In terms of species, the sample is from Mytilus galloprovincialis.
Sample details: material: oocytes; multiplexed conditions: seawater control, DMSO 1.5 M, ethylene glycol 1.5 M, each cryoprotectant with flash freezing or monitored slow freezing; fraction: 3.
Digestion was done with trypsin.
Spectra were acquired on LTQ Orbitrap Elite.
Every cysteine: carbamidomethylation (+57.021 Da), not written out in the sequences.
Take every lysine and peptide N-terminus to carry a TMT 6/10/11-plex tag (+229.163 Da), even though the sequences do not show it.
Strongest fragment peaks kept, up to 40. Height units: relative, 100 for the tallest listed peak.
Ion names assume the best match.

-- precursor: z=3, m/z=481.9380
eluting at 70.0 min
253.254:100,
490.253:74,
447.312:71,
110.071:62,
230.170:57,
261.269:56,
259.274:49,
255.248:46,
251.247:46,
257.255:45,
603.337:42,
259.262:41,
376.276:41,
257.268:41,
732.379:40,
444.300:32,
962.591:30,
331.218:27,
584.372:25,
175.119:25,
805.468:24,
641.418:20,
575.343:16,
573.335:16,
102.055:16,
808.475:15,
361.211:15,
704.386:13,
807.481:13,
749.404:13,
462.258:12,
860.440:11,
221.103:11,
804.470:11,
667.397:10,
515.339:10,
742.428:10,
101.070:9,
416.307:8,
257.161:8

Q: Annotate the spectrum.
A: 376.276 -> y1, 447.312 -> y2, 584.372 -> y3, 361.211 -> b1, 490.253 -> b2, 603.337 -> b3, 732.379 -> b4, 860.440 -> b5, 462.258 -> a2, 575.343 -> a3, 704.386 -> a4, 101.070 -> imm. Q, 102.055 -> imm. E, 110.071 -> imm. H, 230.170 -> tag ion

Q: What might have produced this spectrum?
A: MEIEQHAK (prob. 99%)

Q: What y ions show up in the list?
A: y1, y2 and y3.

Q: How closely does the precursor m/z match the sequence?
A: The calculated m/z is 481.9392, so the error is -2.5 ppm.